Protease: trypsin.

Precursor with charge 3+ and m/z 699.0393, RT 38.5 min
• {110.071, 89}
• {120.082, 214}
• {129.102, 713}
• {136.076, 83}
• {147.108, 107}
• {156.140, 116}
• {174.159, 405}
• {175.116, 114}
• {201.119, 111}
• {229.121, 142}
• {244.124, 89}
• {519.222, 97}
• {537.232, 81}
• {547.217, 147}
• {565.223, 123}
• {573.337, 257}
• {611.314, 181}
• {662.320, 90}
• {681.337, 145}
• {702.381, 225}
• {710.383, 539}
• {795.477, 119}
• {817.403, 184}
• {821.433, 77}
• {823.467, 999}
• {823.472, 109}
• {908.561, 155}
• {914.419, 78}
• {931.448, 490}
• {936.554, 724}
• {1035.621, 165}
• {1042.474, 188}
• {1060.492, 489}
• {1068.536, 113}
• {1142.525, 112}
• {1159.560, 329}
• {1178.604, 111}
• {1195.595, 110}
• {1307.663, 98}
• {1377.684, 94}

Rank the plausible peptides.
  VRPEEVLIVENDEGEIVR	firm

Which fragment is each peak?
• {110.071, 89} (none)
• {120.082, 214} (none)
• {129.102, 713} (none)
• {136.076, 83} (none)
• {147.108, 107} (none)
• {156.140, 116} (none)
• {174.159, 405} (none)
• {175.116, 114} (none)
• {201.119, 111} (none)
• {229.121, 142} (internal EV)
• {244.124, 89} (none)
• {519.222, 97} (none)
• {537.232, 81} (none)
• {547.217, 147} (none)
• {565.223, 123} (none)
• {573.337, 257} (y5)
• {611.314, 181} (b5)
• {662.320, 90} (none)
• {681.337, 145} (none)
• {702.381, 225} (y6)
• {710.383, 539} (b6)
• {795.477, 119} (a7)
• {817.403, 184} (y7)
• {821.433, 77} (none)
• {823.467, 999} (b7)
• {823.472, 109} (none)
• {908.561, 155} (a8)
• {914.419, 78} (y8-NH3)
• {931.448, 490} (y8)
• {936.554, 724} (b8)
• {1035.621, 165} (b9)
• {1042.474, 188} (y9-H2O)
• {1060.492, 489} (y9)
• {1068.536, 113} (none)
• {1142.525, 112} (y10-NH3)
• {1159.560, 329} (y10)
• {1178.604, 111} (none)
• {1195.595, 110} (none)
• {1307.663, 98} (none)
• {1377.684, 94} (none)

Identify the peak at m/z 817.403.
mz=817.403; ion=y7; description=the last 7 residues (DEGEIVR), charge 1+

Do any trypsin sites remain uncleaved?
No site was missed.

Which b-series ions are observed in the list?
b5, b6, b7, b8 and b9.

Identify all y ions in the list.
y5, y6, y7, y8, y9 and y10.